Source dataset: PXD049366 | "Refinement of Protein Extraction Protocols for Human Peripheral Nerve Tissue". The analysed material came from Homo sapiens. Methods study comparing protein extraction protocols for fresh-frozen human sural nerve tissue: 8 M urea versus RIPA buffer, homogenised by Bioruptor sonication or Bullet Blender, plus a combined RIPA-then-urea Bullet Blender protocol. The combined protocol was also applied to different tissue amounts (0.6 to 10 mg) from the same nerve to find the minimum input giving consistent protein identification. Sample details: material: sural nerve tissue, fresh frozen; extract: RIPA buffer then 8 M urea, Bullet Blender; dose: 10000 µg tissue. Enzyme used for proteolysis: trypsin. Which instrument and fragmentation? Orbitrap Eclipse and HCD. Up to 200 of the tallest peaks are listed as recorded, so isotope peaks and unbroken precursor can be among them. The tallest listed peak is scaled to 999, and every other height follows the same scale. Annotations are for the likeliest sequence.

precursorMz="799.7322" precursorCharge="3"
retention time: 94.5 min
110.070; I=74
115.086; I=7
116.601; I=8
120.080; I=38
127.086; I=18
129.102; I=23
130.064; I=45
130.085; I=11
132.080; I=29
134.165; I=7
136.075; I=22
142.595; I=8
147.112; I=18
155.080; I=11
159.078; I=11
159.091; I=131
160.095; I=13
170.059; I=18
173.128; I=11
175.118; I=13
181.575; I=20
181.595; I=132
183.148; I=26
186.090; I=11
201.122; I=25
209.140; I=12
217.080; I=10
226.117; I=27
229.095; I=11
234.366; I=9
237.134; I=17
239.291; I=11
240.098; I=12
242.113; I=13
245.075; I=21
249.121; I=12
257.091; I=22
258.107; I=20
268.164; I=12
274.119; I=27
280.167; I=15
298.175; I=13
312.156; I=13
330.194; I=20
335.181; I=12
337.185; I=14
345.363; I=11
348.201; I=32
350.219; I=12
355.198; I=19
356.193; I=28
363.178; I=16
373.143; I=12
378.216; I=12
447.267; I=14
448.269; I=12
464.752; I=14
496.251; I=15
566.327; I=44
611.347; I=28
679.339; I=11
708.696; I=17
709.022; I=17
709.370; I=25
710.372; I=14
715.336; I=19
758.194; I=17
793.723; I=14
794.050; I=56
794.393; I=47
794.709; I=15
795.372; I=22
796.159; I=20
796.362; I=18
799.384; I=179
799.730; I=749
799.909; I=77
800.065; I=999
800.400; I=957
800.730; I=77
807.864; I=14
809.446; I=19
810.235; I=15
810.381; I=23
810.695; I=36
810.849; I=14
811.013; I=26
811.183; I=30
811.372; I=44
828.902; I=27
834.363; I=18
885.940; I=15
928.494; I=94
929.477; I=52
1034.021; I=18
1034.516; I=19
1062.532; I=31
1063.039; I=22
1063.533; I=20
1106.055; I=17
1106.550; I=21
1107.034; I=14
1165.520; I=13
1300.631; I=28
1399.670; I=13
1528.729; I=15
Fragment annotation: y3 = 356.19, y5 = 566.33, y8 = 928.49, y8(2+) = 464.75, y11 = 1300.63, y12 = 1399.67, y13 = 1528.73, y14(2+) = 828.90, y18(2+) = 1034.02, y19(2+) = 1062.53, y19(3+) = 708.70, y20(2+) = 1106.06, b2 = 274.12, y2-18 = 201.12, parent-18(3+) = 793.72, parent-17(3+) = 794.05, parent(3+) = 799.73, internal SGP = 242.11, internal GPL = 268.16, internal PLS-18 = 280.17, internal PLS = 298.18, internal HPL = 348.20, internal LHV = 350.22, internal SGPL = 355.20, internal PQH = 363.18, internal PLHV = 447.27, internal PQHPLH = 710.37, H immonium = 110.07, W immonium = 159.09, W immonium iso1 = 160.10, parent(3+) iso1 = 800.07, parent(3+) iso2 = 800.40, parent(3+) iso3 = 800.73, y18(2+) iso1 = 1034.52, y19(2+) iso1 = 1063.04, y19(2+) iso2 = 1063.53, y20(2+) iso1 = 1106.55
Call: WSGPLSLQEVDEQPQHPLHVT (near certain)
Mods: none
Chemical formula: C107H161N29O34
Theoretical neutral mass: 2396.1761 Da
Cleavages seen: 10 of 20
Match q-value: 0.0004
Organism: Homo sapiens
Order taken from the database: P4-L7, D11-Q13, P14-H16, P17-L18, H19-T21